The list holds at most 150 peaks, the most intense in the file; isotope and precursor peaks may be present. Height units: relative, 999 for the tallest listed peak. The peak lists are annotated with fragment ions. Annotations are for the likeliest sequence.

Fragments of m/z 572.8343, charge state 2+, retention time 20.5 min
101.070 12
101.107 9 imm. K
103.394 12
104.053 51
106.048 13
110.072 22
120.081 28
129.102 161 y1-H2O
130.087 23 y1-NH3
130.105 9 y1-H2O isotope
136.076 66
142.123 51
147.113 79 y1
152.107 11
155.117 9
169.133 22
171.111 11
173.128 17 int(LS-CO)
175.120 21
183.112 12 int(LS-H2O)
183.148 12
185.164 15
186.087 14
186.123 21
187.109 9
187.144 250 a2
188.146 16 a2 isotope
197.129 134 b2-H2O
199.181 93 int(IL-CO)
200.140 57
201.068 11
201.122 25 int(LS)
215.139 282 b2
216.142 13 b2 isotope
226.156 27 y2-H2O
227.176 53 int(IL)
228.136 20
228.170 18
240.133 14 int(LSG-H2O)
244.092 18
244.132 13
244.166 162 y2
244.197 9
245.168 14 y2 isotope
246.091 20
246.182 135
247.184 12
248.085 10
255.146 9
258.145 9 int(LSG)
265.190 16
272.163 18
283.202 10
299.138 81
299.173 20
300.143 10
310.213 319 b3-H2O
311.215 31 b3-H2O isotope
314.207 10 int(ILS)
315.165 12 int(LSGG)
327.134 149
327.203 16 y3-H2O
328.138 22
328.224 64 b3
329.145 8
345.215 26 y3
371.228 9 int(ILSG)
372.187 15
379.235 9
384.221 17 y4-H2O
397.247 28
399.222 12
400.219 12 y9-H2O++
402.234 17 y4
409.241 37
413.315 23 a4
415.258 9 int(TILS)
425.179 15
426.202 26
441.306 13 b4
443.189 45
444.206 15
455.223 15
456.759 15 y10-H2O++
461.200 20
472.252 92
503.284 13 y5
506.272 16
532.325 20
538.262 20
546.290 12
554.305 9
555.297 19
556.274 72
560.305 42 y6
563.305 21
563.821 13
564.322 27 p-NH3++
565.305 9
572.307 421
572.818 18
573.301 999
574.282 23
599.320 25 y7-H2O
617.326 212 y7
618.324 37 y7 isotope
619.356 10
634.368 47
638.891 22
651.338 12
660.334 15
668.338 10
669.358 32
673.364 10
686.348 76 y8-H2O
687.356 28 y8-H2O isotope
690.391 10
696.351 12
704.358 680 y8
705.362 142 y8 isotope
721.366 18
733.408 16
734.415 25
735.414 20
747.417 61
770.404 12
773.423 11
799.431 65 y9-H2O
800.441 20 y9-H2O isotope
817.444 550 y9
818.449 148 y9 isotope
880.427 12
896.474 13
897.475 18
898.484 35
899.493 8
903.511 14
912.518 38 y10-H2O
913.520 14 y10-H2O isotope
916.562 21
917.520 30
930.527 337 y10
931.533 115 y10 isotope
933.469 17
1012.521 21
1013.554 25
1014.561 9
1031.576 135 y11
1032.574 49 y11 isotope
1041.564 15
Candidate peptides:
  ITILSGGTGTPK: 0.99
Mods: none
Formula: C50H89N13O17
Matched intensity: 57%
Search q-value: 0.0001
Protein match: 2-phospho-L-lactate transferase (cofD, Q6M067)
Neutral mass: 1143.654 Da
Likely also present: AGNGVGAIYAPR (2+, m/z 573.31): y1 175.120, y4 506.272, y5 619.356, y6 690.391, y7 747.417, y9 903.511

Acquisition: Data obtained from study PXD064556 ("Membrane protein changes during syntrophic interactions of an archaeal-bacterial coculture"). The study's record names Nitratidesulfovibrio vulgaris str. Hildenborough and Methanococcus maripaludis S2. The sample was digested using trypsin. Mass spectrometer: Orbitrap Exploris 480. Fragmentation method: HCD.